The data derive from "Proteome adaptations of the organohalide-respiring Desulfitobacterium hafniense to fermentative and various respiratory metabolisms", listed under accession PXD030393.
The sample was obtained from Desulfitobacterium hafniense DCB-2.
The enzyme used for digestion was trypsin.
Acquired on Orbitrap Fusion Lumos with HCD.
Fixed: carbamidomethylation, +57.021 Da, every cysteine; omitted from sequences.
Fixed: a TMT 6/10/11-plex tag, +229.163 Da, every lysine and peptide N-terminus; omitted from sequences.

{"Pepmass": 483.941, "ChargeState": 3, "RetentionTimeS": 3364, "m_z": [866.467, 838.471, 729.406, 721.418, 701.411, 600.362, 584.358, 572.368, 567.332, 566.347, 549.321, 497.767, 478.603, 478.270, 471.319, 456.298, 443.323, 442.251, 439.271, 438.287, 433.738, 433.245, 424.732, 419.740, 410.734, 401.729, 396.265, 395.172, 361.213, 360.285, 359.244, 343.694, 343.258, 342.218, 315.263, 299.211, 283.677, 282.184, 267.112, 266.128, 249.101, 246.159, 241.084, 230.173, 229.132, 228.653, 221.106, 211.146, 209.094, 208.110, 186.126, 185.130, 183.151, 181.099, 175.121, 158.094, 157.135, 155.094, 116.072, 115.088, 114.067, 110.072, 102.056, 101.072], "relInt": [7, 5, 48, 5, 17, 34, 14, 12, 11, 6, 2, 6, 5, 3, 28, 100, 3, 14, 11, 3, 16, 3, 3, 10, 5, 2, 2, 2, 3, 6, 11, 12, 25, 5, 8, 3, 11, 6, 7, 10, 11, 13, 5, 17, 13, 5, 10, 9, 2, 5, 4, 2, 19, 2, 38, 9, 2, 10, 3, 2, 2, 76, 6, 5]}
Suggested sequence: LQEEHQPLAR, probability 99%
Modifications: only the fixed ones; Monoisotopic mass: 1448.7939 Da; Neutral mass: 1448.801 Da
Matched peaks: 175.121 [y1] | 246.159 [y2] | 359.244 [y3] | 456.298 [y4] | 228.653 [y4^2] | 584.358 [y5] | 721.418 [y6] | 361.213 [y6^2] | 343.258 [b1] | 471.319 [b2] | 600.362 [b3] | 729.406 [b4] | 866.467 [b5] | 433.738 [b5^2] | 497.767 [b6^2] | 158.094 [y1-17] | 229.132 [y2-17] | 342.218 [y3-17] | 438.287 [y4-18] | 439.271 [y4-17] | 567.332 [y5-17] | 424.732 [b5-18^2] | 315.263 [a1] | 443.323 [a2] | 572.368 [a3] | 701.411 [a4] | 838.471 [a5] | 478.270 [parent-17^3] | 157.135 [internal-LA-28] | 183.151 [internal-PL-28] | 185.130 [internal-LA] | 211.146 [internal-PL] | 249.101 [internal-EH-18] | 266.128 [internal-HQ] | 267.112 [internal-EH] | 282.184 [internal-PLA] | 395.172 [internal-EHQ] | 101.072 [immonium Q] | 102.056 [immonium E] | 110.072 [immonium H] | 230.173 [cleaved tag]